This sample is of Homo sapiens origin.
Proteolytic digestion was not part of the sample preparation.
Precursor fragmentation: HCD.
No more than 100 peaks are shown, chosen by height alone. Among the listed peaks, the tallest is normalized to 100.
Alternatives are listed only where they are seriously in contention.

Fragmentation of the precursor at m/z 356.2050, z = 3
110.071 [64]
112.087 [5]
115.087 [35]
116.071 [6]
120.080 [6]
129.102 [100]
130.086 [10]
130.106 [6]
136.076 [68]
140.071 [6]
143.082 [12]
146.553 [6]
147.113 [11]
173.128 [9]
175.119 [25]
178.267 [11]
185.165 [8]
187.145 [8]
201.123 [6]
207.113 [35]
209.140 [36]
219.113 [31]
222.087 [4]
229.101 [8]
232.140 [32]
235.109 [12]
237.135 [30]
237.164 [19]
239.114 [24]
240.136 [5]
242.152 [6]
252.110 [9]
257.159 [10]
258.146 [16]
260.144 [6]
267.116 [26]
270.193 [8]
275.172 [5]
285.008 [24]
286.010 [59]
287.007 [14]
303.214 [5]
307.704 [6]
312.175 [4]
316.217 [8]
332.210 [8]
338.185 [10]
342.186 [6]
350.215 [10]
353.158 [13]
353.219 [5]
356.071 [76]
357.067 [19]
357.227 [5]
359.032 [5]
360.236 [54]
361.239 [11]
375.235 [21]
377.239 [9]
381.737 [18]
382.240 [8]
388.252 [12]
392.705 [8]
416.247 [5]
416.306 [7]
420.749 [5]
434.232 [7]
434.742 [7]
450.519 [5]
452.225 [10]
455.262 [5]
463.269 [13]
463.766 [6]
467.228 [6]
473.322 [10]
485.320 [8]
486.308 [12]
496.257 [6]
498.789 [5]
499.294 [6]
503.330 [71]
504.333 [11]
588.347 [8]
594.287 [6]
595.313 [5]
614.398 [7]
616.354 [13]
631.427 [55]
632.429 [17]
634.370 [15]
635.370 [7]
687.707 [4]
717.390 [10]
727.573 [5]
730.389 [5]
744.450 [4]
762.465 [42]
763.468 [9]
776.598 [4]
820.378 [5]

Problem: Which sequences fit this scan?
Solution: HVIEDIKGR
Confidence in the match: 0.99

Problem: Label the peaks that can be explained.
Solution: 175.119 = y1 | 232.140 = y2 | 360.236 = y3 | 473.322 = y4 | 237.164 = y4^2 | 588.347 = y5 | 717.390 = y6 | 237.135 = b2 | 350.215 = b3 | 240.136 = b4^2 | 594.287 = b5 | 332.210 = b3-18 | 209.140 = a2 | 110.071 = imm H | 112.087 = imm R-17 | 361.239 = y3 isotope